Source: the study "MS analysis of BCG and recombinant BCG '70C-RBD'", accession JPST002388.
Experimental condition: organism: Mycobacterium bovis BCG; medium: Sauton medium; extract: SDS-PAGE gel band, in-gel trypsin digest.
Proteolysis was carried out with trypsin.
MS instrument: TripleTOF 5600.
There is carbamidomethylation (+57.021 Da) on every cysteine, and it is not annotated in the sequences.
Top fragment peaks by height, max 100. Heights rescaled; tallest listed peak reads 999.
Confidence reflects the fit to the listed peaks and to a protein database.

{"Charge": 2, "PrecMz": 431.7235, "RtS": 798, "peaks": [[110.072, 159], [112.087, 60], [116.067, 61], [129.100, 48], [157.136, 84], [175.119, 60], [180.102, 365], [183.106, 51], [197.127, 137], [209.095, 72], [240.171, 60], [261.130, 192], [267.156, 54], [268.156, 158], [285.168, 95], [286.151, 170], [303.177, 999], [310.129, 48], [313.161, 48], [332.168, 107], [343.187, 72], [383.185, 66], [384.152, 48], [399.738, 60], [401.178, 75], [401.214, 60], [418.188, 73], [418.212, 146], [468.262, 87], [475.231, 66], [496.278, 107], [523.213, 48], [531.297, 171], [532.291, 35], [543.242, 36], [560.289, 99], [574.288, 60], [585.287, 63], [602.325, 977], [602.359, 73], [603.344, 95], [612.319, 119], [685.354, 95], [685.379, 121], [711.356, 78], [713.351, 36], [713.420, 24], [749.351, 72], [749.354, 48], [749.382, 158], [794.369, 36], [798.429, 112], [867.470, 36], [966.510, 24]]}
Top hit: LM[Oxidation]ALDQR, 90%
Modified residues: oxidation on M2 | Formula: C35H63N11O12S | Precursor error: -6.2 ppm | Explained intensity: 57% | Cleavages seen: 6 of 6 | Neutral mass: 861.432 Da
Matched peaks: {"303.177": "y2", "602.325": "y5", "261.130": "b2", "531.297": "y4", "286.151": "y2-NH3", "418.212": "y3", "197.127": "b2-CH4SO", "685.379": "y6-CH4SO", "332.168": "b3", "496.278": "b5-CH4SO", "560.289": "b5", "285.168": "y2-H2O", "401.178": "y3-NH3", "585.287": "y5-NH3", "175.119": "y1", "112.087": "R-NH3 immonium", "399.738": "prec-CH4SO++", "749.354": "y6", "532.291": "a5"}